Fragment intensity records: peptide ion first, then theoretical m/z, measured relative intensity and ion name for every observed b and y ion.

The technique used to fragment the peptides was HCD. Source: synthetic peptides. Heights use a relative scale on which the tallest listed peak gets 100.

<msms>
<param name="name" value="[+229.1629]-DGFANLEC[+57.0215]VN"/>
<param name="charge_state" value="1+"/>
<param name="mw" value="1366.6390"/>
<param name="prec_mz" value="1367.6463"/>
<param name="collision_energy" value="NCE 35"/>
<mz>345.197 392.160 402.219 549.287 620.324 734.367 847.451 976.494 1136.524 1235.593</mz>
<intensity>53 2 28 61 49 100 36 42 23 6</intensity>
<annotation>"b1" "y3" "b2" "b3" "b4" "b5" "b6" "b7" "b8" "b9"</annotation>
</msms>

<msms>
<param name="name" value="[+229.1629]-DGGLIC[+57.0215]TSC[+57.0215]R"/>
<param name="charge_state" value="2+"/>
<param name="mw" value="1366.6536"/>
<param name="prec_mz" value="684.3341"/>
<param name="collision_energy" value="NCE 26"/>
<mz>175.119 335.150 345.197 402.219 422.182 459.240 523.229 572.324 683.260 796.344 845.439 909.428 946.487 966.450 1023.471 1033.519 1193.549</mz>
<intensity>52 5 91 7 6 6 8 34 23 17 25 5 19 10 100 21 20</intensity>
<annotation>"y1" "y2" "b1" "b2" "y3" "b3" "y4" "b4" "y5" "y6" "b6" "y7" "b7" "y8" "y9" "b8" "b9"</annotation>
</msms>

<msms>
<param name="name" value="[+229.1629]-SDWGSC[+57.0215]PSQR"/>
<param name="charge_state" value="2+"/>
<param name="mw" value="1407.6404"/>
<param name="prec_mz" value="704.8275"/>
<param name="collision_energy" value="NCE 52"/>
<mz>175.119 303.178 317.202 390.210 432.229 487.262 618.308 675.330 762.362 791.346 922.393 977.426</mz>
<intensity>57 9 23 2 100 18 15 27 10 3 2 6</intensity>
<annotation>"y1" "y2" "b1" "y3" "b2" "y4" "b3" "b4" "b5" "y7" "b6" "y8"</annotation>
</msms>

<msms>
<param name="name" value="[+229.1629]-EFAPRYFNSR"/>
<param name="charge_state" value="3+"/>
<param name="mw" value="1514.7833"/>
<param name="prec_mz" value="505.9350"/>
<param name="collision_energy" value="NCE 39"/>
<mz>175.119 262.151 359.213 376.194 415.740 470.243 497.271 506.281 523.262 570.806 577.318 579.296 627.827 671.343 686.326</mz>
<intensity>11 3 15 5 7 4 3 100 10 4 19 13 7 5 12</intensity>
<annotation>"y1" "y2" "b1" "y3" "b5^2" "y7^2" "b6^2" "b2" "y4" "b7^2" "b3" "y9^2" "b8^2" "b9^2" "y5"</annotation>
</msms>

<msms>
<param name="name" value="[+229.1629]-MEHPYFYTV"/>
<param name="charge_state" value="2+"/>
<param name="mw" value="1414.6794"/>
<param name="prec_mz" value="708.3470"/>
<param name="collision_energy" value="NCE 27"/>
<mz>219.134 362.686 382.197 444.218 490.253 517.752 529.266 599.284 627.312 649.807 724.365 789.382 887.428 1034.497 1197.560</mz>
<intensity>11 6 4 54 6 100 3 58 57 21 2 9 13 8 3</intensity>
<annotation>"y2" "b4^2" "y3" "b5^2" "b2" "b6^2" "y4" "b7^2" "b3" "b8^2" "b4" "y6" "b5" "b6" "b7"</annotation>
</msms>

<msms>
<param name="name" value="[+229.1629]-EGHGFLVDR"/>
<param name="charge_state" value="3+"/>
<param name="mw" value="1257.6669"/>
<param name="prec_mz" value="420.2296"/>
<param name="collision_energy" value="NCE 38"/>
<mz>175.119 277.150 290.146 305.661 359.213 379.195 389.214 416.234 422.227 485.271 502.298 553.293 610.315 649.367 706.388 757.383</mz>
<intensity>67 100 10 53 33 9 33 94 2 3 43 9 18 16 32 3</intensity>
<annotation>"y1" "b3^2" "y2" "b4^2" "b1" "b5^2" "y3" "b2" "y7^2" "b7^2" "y4" "b3" "b4" "y5" "y6" "b5"</annotation>
</msms>

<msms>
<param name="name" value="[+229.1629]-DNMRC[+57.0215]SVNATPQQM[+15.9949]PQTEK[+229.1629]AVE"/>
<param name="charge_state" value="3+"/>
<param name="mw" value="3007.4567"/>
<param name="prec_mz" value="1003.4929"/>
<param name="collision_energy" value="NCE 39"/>
<mz>148.060 345.197 373.694 459.240 497.226 546.760 565.816 590.281 603.781 639.300 675.424 689.824 738.350 746.382 802.380 804.466 866.409 905.514 993.444 1033.573 1092.513 1130.625 1206.556 1277.593 1378.641 1603.752 1731.810</mz>
<intensity>3 41 7 11 9 12 5 20 100 45 41 52 10 11 40 21 21 31 5 8 7 67 11 7 21 5 5</intensity>
<annotation>"y1" "b1" "b4^2" "b2" "b6^2" "b7^2" "y8^2" "b3" "b8^2" "b9^2" "y4" "b10^2" "b11^2" "b4" "b12^2" "y5" "b13^2" "y6" "b6" "y7" "b7" "y8" "b8" "b9" "b10" "b12" "b13"</annotation>
</msms>

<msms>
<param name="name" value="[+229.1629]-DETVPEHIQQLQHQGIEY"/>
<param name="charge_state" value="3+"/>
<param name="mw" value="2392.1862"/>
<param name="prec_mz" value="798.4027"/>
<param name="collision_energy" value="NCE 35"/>
<mz>182.081 311.124 345.197 474.240 519.259 558.278 575.287 575.801 609.288 639.830 674.356 703.859 746.347 760.401 771.409 824.431 892.960 900.451 956.989 985.500 987.489 1037.510 1150.594 1243.607 1356.691</mz>
<intensity>7 2 13 14 91 2 53 21 2 33 100 42 14 26 5 26 5 71 2 2 2 10 4 1 1</intensity>
<annotation>"y1" "y2" "b1" "b2" "b7^2" "y9^2" "b3" "b8^2" "y5" "b9^2" "b4" "b10^2" "y6" "b11^2" "b5" "b12^2" "b13^2" "b6" "b14^2" "b15^2" "y8" "b7" "b8" "y10" "y11"</annotation>
</msms>

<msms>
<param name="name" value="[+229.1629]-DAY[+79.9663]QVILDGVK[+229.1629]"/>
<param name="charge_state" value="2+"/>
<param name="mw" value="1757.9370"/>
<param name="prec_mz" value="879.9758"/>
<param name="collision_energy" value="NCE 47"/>
<mz>345.197 376.276 416.234 475.344 532.366 647.393 659.264 760.477 787.323 873.561 886.391 999.475</mz>
<intensity>100 54 56 7 48 8 37 6 47 4 16 3</intensity>
<annotation>"b1" "y1" "b2" "y2" "y3" "y4" "b3" "y5" "b4" "y6" "b5" "b6"</annotation>
</msms>

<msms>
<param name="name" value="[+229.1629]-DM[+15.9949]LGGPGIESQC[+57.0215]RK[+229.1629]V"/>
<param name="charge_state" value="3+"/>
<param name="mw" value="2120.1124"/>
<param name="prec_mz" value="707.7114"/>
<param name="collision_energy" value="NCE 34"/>
<mz>316.226 345.197 396.242 460.271 475.344 492.233 503.787 653.361 662.338 701.887 719.360 730.398 758.909 815.451 873.434 1006.567 1135.609</mz>
<intensity>6 100 6 12 38 12 81 69 12 25 19 19 38 19 12 6 6</intensity>
<annotation>"y3^2" "b1" "y4^2" "y5^2" "y2" "b2" "y6^2" "y9^2" "b4" "y10^2" "b5" "y11^2" "y12^2" "y13^2" "b7" "y6" "y7"</annotation>
</msms>

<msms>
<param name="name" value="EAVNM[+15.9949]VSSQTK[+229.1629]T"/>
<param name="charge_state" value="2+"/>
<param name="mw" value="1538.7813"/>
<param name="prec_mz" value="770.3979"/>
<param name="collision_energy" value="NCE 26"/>
<mz>201.087 300.155 414.198 477.323 561.234 578.371 620.824 660.302 706.430 710.869 793.462 880.494 979.562 1126.598 1240.641</mz>
<intensity>7 4 4 11 14 18 16 11 12 9 32 100 39 11 9</intensity>
<annotation>"b2" "b3" "b4" "y2" "b5" "y3" "y9^2" "b6" "y4" "b11^2" "y5" "y6" "y7" "y8" "y9"</annotation>
</msms>

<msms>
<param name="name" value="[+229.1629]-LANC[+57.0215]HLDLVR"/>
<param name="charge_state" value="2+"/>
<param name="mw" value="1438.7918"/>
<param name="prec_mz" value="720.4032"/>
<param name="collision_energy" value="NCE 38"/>
<mz>175.119 274.187 343.254 387.271 413.216 414.291 469.758 502.298 527.271 528.334 583.813 615.382 688.365 752.441 825.424 912.472 938.508 1026.515 1053.535 1097.552</mz>
<intensity>57 7 25 73 23 14 7 10 100 14 12 4 27 9 11 6 5 10 28 22</intensity>
<annotation>"y1" "y2" "b1" "y3" "b5^2" "b2" "b6^2" "y4" "b7^2" "b3" "b8^2" "y5" "b4" "y6" "b5" "y7" "b6" "y8" "b7" "y9"</annotation>
</msms>